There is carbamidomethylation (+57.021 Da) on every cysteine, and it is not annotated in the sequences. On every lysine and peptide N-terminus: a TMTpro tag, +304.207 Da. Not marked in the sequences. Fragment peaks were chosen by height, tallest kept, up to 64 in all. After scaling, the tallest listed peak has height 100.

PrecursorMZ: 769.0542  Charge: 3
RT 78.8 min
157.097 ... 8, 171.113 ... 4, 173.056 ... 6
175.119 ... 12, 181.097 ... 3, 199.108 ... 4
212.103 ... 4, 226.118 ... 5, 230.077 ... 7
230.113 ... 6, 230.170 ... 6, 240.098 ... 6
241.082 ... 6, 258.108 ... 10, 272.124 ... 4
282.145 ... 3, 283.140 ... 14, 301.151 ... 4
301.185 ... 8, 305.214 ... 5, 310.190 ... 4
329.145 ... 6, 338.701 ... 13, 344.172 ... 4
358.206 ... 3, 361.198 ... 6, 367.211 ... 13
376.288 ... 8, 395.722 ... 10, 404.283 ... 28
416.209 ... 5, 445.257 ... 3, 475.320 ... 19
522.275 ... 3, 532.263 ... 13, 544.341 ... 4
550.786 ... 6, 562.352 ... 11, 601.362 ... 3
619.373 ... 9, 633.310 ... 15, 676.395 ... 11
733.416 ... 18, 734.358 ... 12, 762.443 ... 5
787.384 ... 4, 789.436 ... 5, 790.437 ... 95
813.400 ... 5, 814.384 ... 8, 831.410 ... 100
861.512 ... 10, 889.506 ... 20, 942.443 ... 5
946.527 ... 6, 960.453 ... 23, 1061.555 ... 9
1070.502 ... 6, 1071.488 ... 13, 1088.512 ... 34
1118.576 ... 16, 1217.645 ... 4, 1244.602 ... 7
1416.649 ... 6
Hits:
  VASGGGGVGDGVQEPTTGNWR: 0.99
Elemental formula: C91[13C]7H154N28[15N]2O34
Calculated monoisotopic mass: 2304.1419 Da
Backbone bonds with an ion: 19 of 20
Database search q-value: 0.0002
Protein match: Dynamin-1-like protein (DNM1L, O00429)
Residues: 570-590
Measured neutral mass: 2304.141 Da
Residues whose order the peaks leave open: G18-N19
What each peak is: 831.410 y7, 790.437 b7, 1088.512 y9, 404.283 b1, 960.453 y8, 889.506 b8, 475.320 b2, 733.416 b6, 1118.576 b11, 633.310 y5, 1071.488 y9-NH3, 532.263 y4, 175.119 y1, 734.358 y6, 562.352 b3, 676.395 b5, 258.108 int QE, 861.512 a8, 619.373 b4, 1061.555 b10, 157.097 int GV, 814.384 y7-NH3, 376.288 a1, 1244.602 y11, 230.077 int GDG, 1070.502 y9-H2O, 946.527 b9, 1416.649 y13, 361.198 y2, 240.098 int QE-H2O, 329.145 int GVGD, 230.113 int QE-CO, 173.056 int GD, 416.209 y7^2, 762.443 a7, 813.400 y7-H2O, 942.443 y8-H2O, 305.214 tag ion, 1217.645 b12, 344.172 y2-NH3, 171.113 int PT-CO, 199.108 int PT, 272.124 int VGD, 544.341 b3-H2O, 181.097 int PT-H2O, 601.362 b4-H2O

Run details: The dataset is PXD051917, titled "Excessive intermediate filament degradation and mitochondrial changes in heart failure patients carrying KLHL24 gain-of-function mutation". Sample: Homo sapiens. Proteolysis was carried out with trypsin. The instrument was Orbitrap Exploris 480, and the fragmentation method was HCD.